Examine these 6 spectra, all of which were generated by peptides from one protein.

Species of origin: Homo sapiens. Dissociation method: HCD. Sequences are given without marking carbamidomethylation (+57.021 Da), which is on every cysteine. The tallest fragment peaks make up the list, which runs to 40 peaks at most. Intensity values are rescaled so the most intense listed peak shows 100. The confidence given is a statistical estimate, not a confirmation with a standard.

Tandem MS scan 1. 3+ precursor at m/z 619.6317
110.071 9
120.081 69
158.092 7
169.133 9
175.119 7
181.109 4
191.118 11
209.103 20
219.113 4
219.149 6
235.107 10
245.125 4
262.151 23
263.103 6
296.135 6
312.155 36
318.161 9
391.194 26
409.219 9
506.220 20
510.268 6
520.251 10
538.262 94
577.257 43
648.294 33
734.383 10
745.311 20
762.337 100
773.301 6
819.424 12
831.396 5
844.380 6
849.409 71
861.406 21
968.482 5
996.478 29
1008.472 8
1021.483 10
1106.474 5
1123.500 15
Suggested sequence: HASLEPVDFVNAADESR [0.99]
Assigned peaks: 175.119 [y1], 262.151 [y2], 391.194 [y3], 506.220 [y4], 577.257 [y5], 648.294 [y6], 762.337 [y7], 861.406 [y8], 1008.472 [y9], 1123.500 [y10], 209.103 [b2], 296.135 [b3], 409.219 [b4], 538.262 [b5], 318.161 [b6(2+)], 734.383 [b7], 849.409 [b8], 996.478 [b9], 158.092 [y1-NH3], 245.125 [y2-NH3], 745.311 [y7-NH3], 844.380 [y8-NH3], 1106.474 [y10-NH3], 520.251 [b5-H2O], 831.396 [b8-H2O], 181.109 [a2], 510.268 [a5], 968.482 [a9], 235.107 [DF-CO internal], 263.103 [DF internal], 312.155 [PVD internal], 110.071 [immonium H], 120.081 [immonium F]

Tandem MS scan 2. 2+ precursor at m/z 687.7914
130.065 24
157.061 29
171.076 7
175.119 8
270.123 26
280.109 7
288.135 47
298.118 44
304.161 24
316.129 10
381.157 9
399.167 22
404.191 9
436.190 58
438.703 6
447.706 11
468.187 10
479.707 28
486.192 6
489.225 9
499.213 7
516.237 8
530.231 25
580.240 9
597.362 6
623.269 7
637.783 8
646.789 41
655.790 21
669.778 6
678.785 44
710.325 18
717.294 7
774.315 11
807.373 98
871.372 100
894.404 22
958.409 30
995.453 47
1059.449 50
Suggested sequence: EWTSPGHM[+15.9949]EER [0.99]
Assigned peaks: 175.119 [y1], 304.161 [y2], 580.240 [y4], 717.294 [y5], 774.315 [y6], 871.372 [y7], 436.190 [y7(2+)], 958.409 [y8], 479.707 [y8(2+)], 1059.449 [y9], 530.231 [y9(2+)], 623.269 [y10(2+)], 316.129 [b2], 516.237 [y4-CH4SO], 710.325 [y6-CH4SO], 807.373 [y7-CH4SO], 404.191 [y7-CH4SO(2+)], 894.404 [y8-CH4SO], 447.706 [y8-CH4SO(2+)], 995.453 [y9-CH4SO], 298.118 [b2-H2O], 399.167 [b3-H2O], 288.135 [a2], 655.790 [precursor-CH4SO(2+)], 678.785 [precursor-H2O(2+)]

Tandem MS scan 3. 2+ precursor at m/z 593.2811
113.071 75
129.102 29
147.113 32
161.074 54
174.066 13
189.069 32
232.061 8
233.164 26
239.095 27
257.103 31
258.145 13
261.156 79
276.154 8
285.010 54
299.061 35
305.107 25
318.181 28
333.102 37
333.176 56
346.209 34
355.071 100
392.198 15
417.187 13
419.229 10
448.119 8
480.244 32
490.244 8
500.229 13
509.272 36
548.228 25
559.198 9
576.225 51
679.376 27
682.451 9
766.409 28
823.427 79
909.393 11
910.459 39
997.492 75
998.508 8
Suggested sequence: GMSSGSGLYAQK [0.99]
Assigned peaks: 147.113 [y1], 346.209 [y3], 509.272 [y4], 679.376 [y6], 766.409 [y7], 823.427 [y8], 910.459 [y9], 997.492 [y10], 189.069 [b2], 129.102 [y1-H2O], 258.145 [y2-NH3], 490.244 [y10-H2O(2+)], 161.074 [a2]

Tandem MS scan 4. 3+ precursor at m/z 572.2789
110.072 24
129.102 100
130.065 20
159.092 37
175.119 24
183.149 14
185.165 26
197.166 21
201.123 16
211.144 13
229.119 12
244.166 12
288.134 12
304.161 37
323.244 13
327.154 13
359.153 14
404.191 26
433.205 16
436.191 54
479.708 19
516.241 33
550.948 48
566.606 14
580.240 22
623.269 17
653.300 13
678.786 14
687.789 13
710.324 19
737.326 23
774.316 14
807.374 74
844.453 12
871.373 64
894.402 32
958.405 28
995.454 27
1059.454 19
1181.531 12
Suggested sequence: KLVEWTSPGHM[+15.9949]EER [0.99]
Assigned peaks: 175.119 [y1], 304.161 [y2], 433.205 [y3], 580.240 [y4], 359.153 [y5(2+)], 774.316 [y6], 871.373 [y7], 436.191 [y7(2+)], 958.405 [y8], 479.708 [y8(2+)], 1059.454 [y9], 623.269 [y10(2+)], 687.789 [y11(2+)], 737.326 [y12(2+)], 844.453 [b7], 516.241 [y4-CH4SO], 653.300 [y5-CH4SO], 327.154 [y5-CH4SO(2+)], 710.324 [y6-CH4SO], 807.374 [y7-CH4SO], 404.191 [y7-CH4SO(2+)], 894.402 [y8-CH4SO], 995.454 [y9-CH4SO], 1181.531 [y10-CH4SO], 678.786 [y11-H2O(2+)], 323.244 [b3-H2O], 550.948 [precursor-CH4SO(3+)], 566.606 [precursor-NH3(3+)], 201.123 [VE-CO internal], 229.119 [VE internal], 288.134 [WT internal], 110.072 [immonium H], 159.092 [immonium W]

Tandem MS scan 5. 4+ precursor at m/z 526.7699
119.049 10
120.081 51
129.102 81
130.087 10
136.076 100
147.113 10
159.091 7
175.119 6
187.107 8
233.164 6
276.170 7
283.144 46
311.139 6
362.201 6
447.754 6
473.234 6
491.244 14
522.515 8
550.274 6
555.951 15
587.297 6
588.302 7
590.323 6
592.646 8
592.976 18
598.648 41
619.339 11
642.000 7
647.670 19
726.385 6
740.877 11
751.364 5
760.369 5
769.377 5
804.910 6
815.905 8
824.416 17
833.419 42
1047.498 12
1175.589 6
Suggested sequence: YFKGQWDREFKKENTK [0.99]
Assigned peaks: 147.113 [y1], 362.201 [y3], 491.244 [y4], 619.339 [y5], 447.754 [y7(2+)], 590.323 [y9(2+)], 740.877 [y11(2+)], 804.910 [y12(2+)], 833.419 [y13(2+)], 555.951 [y13(3+)], 598.648 [y14(3+)], 647.670 [y15(3+)], 311.139 [b2], 129.102 [y1-H2O], 130.087 [y1-NH3], 473.234 [y4-H2O], 824.416 [y13-H2O(2+)], 283.144 [a2], 522.515 [precursor-NH3(4+)], 276.170 [FK internal], 120.081 [immonium F], 136.076 [immonium Y], 159.091 [immonium W]

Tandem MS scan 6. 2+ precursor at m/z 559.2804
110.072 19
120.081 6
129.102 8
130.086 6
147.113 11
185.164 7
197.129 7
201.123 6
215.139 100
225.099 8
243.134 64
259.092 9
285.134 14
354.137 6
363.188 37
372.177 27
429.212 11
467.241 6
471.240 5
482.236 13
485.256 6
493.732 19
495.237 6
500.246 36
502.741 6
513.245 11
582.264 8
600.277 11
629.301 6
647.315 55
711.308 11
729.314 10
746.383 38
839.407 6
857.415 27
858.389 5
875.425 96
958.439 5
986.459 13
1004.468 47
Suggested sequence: LEEVFHSEK [0.99]
Assigned peaks: 147.113 [y1], 363.188 [y3], 500.246 [y4], 647.315 [y5], 746.383 [y6], 875.425 [y7], 1004.468 [y8], 502.741 [y8(2+)], 243.134 [b2], 372.177 [b3], 129.102 [y1-H2O], 130.086 [y1-NH3], 482.236 [y4-H2O], 629.301 [y5-H2O], 857.415 [y7-H2O], 429.212 [y7-H2O(2+)], 986.459 [y8-H2O], 493.732 [y8-H2O(2+)], 215.139 [a2], 225.099 [HS internal], 259.092 [EE internal], 285.134 [FH internal], 513.245 [EVFH internal], 110.072 [immonium H], 120.081 [immonium F]

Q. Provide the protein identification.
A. Serpin B13 (SERPINB13, Q9UIV8).

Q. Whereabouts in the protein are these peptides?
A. LEEVFHSEK (53-61), HASLEPVDFVNAADESR (129-145), YFKGQWDREFKKENTK (182-197), KLVEWTSPGHMEER (266-279), EWTSPGHMEER (269-279), GMSSGSGLYAQK (318-329).

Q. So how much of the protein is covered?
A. Of the 391 residues in the protein, the peptides cover 68, or 17%.